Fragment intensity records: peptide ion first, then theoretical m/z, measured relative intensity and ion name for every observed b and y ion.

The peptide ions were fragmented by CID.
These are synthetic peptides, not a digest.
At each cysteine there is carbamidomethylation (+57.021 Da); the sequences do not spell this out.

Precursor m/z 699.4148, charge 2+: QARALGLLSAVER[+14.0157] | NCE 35
{200.103, 10} (b2)
{299.177, 50} (b6^2+)
{318.177, 70} (y2)
{355.719, 40} (b7^2+)
{356.204, 150} (b3)
{401.245, 40} (y7^2+)
{412.261, 50} (b8^2+)
{417.246, 50} (y3)
{427.241, 60} (b4)
{429.756, 30} (y8^2+)
{455.777, 50} (b9^2+)
{486.298, 50} (y9^2+)
{488.283, 140} (y4)
{491.296, 50} (b10^2+)
{540.325, 240} (b5)
{540.830, 60} (b11^2+)
{575.315, 360} (y5)
{597.347, 80} (b6)
{599.867, 260} (y11^2+)
{605.351, 80} (b12^2+)
{635.385, 170} (y12^2+)
{688.399, 390} (y6)
{710.431, 150} (b7)
{801.483, 120} (y7)
{823.515, 190} (b8)
{858.504, 589} (y8)
{910.547, 190} (b9)
{971.588, 270} (y9)
{981.584, 260} (b10)
{1042.625, 539} (y10)
{1080.652, 370} (b11)
{1209.695, 999} (b12)
{1269.764, 20} (y12)

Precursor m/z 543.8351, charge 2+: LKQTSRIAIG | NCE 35
{189.123, 30} (y2)
{242.186, 140} (b2)
{357.716, 10} (b6^2+)
{370.245, 110} (b3)
{373.245, 10} (y4)
{414.259, 90} (b7^2+)
{449.777, 370} (b8^2+)
{471.293, 20} (b4)
{487.293, 170} (y9^2+)
{506.319, 999} (b9^2+)
{529.346, 40} (y5)
{558.325, 10} (b5)
{616.378, 50} (y6)
{714.426, 40} (b6)
{717.425, 220} (y7)
{827.510, 90} (b7)
{845.484, 509} (y8)
{898.547, 80} (b8)

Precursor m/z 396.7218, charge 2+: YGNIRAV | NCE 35
{118.086, 40} (y1)
{189.123, 81} (y2)
{221.092, 486} (b2)
{286.679, 81} (y5^2+)
{302.664, 27} (b5^2+)
{335.135, 283} (b3)
{338.182, 189} (b6^2+)
{345.224, 526} (y3)
{448.219, 108} (b4)
{458.309, 459} (y4)
{572.352, 999} (y5)
{604.320, 162} (b5)
{629.373, 621} (y6)
{675.357, 175} (b6)

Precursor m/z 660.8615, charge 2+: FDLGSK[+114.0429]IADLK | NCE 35
{260.197, 320} (y2)
{263.103, 70} (b2)
{375.224, 170} (y3)
{376.187, 60} (b3)
{401.245, 70} (y6^2+)
{433.208, 40} (b4)
{438.235, 10} (b7^2+)
{444.761, 40} (y7^2+)
{446.261, 250} (y4)
{473.753, 60} (b8^2+)
{520.240, 120} (b5)
{529.814, 999} (y9^2+)
{531.267, 110} (b9^2+)
{559.345, 240} (y5)
{587.327, 240} (y10^2+)
{762.378, 120} (b6)
{801.483, 170} (y6)
{875.462, 170} (b7)
{888.515, 150} (y7)
{945.536, 430} (y8)
{946.499, 320} (b8)
{1058.620, 110} (y9)
{1061.526, 380} (b9)
{1173.647, 70} (y10)
{1174.610, 150} (b10)

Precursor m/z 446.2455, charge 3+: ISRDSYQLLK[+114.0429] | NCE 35
{187.624, 80} (y2^2+)
{201.123, 60} (b2)
{244.166, 60} (y3^2+)
{261.156, 400} (y1)
{308.195, 30} (y4^2+)
{357.224, 60} (b3)
{361.677, 60} (b6^2+)
{374.240, 430} (y2)
{389.727, 999} (y5^2+)
{425.706, 470} (b7^2+)
{433.243, 40} (y6^2+)
{472.251, 40} (b4)
{482.248, 270} (b8^2+)
{487.324, 250} (y3)
{490.756, 60} (y7^2+)
{538.790, 210} (b9^2+)
{559.283, 639} (b5)
{568.807, 120} (y8^2+)
{612.323, 789} (y9^2+)
{615.382, 380} (y4)
{722.347, 50} (b6)
{778.446, 150} (y5)
{850.405, 130} (b7)
{963.489, 30} (b8)

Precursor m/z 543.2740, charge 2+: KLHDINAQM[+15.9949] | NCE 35
{166.053, 260} (y1)
{242.186, 130} (b2)
{294.112, 220} (y2)
{361.203, 180} (b6^2+)
{365.149, 210} (y3)
{379.245, 390} (b3)
{396.722, 90} (b7^2+)
{460.751, 729} (b8^2+)
{479.192, 509} (y4)
{494.272, 460} (b4)
{592.276, 180} (y5)
{607.356, 749} (b5)
{707.303, 230} (y6)
{721.399, 340} (b6)
{792.436, 420} (b7)
{844.362, 270} (y7)
{920.495, 999} (b8)
{957.446, 30} (y8)

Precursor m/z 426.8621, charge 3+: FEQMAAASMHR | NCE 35
{156.593, 26} (y2^2+)
{175.119, 171} (y1)
{222.113, 26} (y3^2+)
{265.629, 79} (y4^2+)
{277.118, 381} (b2)
{301.147, 105} (y5^2+)
{312.178, 105} (y2)
{336.666, 118} (y6^2+)
{372.185, 197} (y7^2+)
{405.177, 145} (b3)
{437.705, 223} (y8^2+)
{443.218, 105} (y3)
{501.734, 999} (y9^2+)
{530.250, 408} (y4)
{536.217, 79} (b4)
{552.734, 26} (b10^2+)
{566.255, 276} (y10^2+)
{601.287, 145} (y5)
{607.254, 53} (b5)
{672.325, 66} (y6)
{678.292, 92} (b6)
{743.362, 53} (y7)
{749.329, 26} (b7)

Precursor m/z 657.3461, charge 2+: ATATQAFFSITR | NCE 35
{244.129, 10} (b3)
{276.167, 220} (y2)
{345.177, 110} (b4)
{389.251, 230} (y3)
{473.235, 170} (b5)
{476.283, 789} (y4)
{485.261, 60} (y8^2+)
{535.785, 190} (y9^2+)
{544.273, 220} (b6)
{571.304, 290} (y10^2+)
{621.828, 50} (y11^2+)
{623.351, 719} (y5)
{691.341, 170} (b7)
{770.420, 949} (y6)
{838.409, 300} (b8)
{841.457, 999} (y7)
{925.441, 100} (b9)
{969.515, 410} (y8)
{1038.526, 100} (b10)
{1070.563, 210} (y9)
{1139.573, 60} (b11)
{1141.600, 150} (y10)